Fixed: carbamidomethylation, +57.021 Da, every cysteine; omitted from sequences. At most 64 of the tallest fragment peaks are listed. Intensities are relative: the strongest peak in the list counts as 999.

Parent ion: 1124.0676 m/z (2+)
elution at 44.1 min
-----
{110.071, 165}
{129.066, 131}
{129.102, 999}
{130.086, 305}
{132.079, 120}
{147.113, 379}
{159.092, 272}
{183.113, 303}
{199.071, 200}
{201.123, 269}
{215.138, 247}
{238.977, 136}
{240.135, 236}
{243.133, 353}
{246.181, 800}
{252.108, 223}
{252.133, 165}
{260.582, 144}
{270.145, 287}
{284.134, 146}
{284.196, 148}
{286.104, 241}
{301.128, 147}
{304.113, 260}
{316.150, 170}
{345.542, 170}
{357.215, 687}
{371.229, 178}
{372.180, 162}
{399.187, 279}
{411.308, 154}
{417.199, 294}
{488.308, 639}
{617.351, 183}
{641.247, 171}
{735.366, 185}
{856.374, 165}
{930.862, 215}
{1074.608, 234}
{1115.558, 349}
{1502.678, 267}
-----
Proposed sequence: LSSEVGWNHYDTIKELEVK 90%
Mods: none
Mass error: -0.6 ppm
Share of listed intensity explained: 79%
Bond coverage: 8 of 18
Order not shown by the fragments: L1-S2, S3-E4, V5-Y10, D11-I13, L16-E17
What each peak is: 110.071 imm. H, 129.102 y1-H2O, 130.086 y1-NH3, 147.113 y1, 159.092 imm. W, 183.113 b2-H2O, 201.123 b2, 215.138 int(TI), 243.133 int(EL), 246.181 y2, 252.108 int(NH), 270.145 b3-H2O, 286.104 int(SSE-H2O), 301.128 int(WN), 304.113 int(SSE), 316.150 int(SEV), 357.215 y3-H2O, 371.229 int(IKE), 372.180 int(ELE), 399.187 b4-H2O, 417.199 b4, 488.308 y4, 617.351 y5, 856.374 b8-NH3, 1074.608 y9, 1115.558 precursor-NH3^2, 1502.678 b13

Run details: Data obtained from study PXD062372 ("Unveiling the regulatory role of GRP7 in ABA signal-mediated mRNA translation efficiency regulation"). The origin of the sample is Arabidopsis thaliana. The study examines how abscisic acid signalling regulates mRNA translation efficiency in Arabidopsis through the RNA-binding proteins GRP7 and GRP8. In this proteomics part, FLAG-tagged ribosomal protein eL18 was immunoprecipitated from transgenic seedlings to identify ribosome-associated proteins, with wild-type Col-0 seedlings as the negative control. Sample conditions: material: seedlings, 3 days old; strain: Col-0; genotype: pACTIN2::FLAG-eL18y transgenic; extract: anti-FLAG immunoprecipitate; method: in-gel digest, nanoLC-MS/MS Q Exactive. The peptides result from digestion with trypsin. Spectra were acquired by HCD fragmentation.